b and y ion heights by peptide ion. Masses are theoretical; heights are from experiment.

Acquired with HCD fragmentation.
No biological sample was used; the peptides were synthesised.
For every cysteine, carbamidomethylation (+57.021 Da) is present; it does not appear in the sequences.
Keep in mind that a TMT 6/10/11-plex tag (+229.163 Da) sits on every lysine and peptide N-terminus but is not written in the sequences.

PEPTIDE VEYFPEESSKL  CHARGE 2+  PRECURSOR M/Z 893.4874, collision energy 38
458.281,999 b(2)
621.345,769 b(3)
1018.562,699 y(7)
768.413,519 b(4)
329.239,490 b(1)
663.424,230 y(4)
489.360,170 y(2)
1165.630,170 y(8)
576.392,160 y(3)
792.466,160 y(5)
1457.736,90 y(10)
1328.694,80 y(9)
827.940,70 b(10)(2+)
921.509,70 y(6)
994.508,70 b(6)
1123.551,70 b(7)
1210.583,30 b(8)
509.785,20 y(7)(2+)
865.466,20 b(5)
1297.615,20 b(9)
583.319,10 y(8)(2+)

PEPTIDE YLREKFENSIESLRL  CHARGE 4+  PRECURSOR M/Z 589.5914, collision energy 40
617.362,999 y(5)
623.349,509 b(11)(3+)
542.640,490 b(9)(3+)
488.319,450 y(4)
652.359,420 b(12)(3+)
475.615,300 b(7)(3+)
513.629,250 b(8)(3+)
730.446,230 y(6)
690.054,180 b(13)(3+)
817.478,180 y(7)
931.521,180 y(8)
580.335,170 b(10)(3+)
813.456,150 b(9)(2+)
132.102,140 y(1)
393.234,140 b(1)
791.461,130 b(4)
331.713,120 b(3)(2+)
712.919,120 b(7)(2+)
769.940,120 b(8)(2+)
934.520,120 b(11)(2+)
288.203,110 y(2)
506.318,110 b(2)
978.036,100 b(12)(2+)
396.234,80 b(4)(2+)
401.287,60 y(3)
432.601,60 b(6)(3+)

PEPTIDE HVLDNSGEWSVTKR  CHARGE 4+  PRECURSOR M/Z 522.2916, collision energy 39
367.229,999 b(1)
466.298,649 b(2)
596.338,390 y(8)(2+)
503.306,380 y(6)(2+)
639.854,260 y(9)(2+)
754.389,250 y(11)(2+)
347.708,220 b(4)(2+)
696.875,210 y(10)(2+)
410.266,170 y(5)(2+)
175.119,140 y(1)
567.827,110 y(7)(2+)
694.409,110 b(4)
579.382,90 b(3)
184.118,80 b(1)(2+)
233.652,70 b(2)(2+)
404.729,50 b(5)(2+)
290.194,40 b(3)(2+)
366.750,40 y(4)(2+)
448.245,30 b(6)(2+)
808.451,30 b(5)
819.525,30 y(5)
317.216,20 y(3)(2+)
633.424,20 y(3)
810.931,20 y(12)(2+)
266.692,10 y(2)(2+)
732.493,10 y(4)
1005.604,10 y(6)